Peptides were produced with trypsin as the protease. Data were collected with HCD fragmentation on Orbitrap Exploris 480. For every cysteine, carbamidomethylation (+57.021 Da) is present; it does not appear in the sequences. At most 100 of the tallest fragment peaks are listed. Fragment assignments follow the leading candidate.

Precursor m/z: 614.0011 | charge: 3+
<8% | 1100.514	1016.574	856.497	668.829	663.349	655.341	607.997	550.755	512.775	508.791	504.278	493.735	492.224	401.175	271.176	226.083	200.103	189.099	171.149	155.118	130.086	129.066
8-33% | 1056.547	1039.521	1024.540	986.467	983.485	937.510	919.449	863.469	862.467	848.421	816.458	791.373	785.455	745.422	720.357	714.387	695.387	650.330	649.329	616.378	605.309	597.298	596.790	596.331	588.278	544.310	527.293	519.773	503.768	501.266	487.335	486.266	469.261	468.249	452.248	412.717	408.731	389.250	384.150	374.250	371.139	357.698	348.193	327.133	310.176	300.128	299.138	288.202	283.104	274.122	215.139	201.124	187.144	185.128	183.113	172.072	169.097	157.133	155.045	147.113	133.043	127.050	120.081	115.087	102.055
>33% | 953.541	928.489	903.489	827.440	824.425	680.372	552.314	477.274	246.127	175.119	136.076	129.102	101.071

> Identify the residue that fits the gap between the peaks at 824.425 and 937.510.
Between the peaks lies a gap of 113.085, matching leucine or isoleucine (L/I), for which the residue mass is 113.084.

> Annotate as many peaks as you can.
175.12 -> y1 | 374.25 -> y3 | 487.34 -> y4 | 616.38 -> y5 | 745.42 -> y6 | 816.46 -> y7 | 408.73 -> y7 2+ | 903.49 -> y8 | 452.25 -> y8 2+ | 1016.57 -> y9 | 508.79 -> y9 2+ | 527.29 -> b5 | 695.39 -> b7 | 348.19 -> b7 2+ | 824.43 -> b8 | 412.72 -> b8 2+ | 937.51 -> b9 | 469.26 -> b9 2+ | 1024.54 -> b10 | 512.78 -> b10 2+ | 503.77 -> b10-H2O 2+ | 668.83 -> b13-NH3 2+ | 115.09 -> a2 | 608.00 -> precursor-H2O 3+ | 102.06 -> imm(E)

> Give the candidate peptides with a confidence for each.
AADRIPAEISAEEIAKR [0.99]
Likely interfering peptide: GNQTFQYTIR/2 at m/z 614.31, with 172.07 -> b2 | 288.20 -> y2 | 300.13 -> b3 | 389.25 -> y3 | 401.18 -> b4 | 552.31 -> y4 | 680.37 -> y5 | 827.44 -> y6 | 928.49 -> y7 | 1056.55 -> y8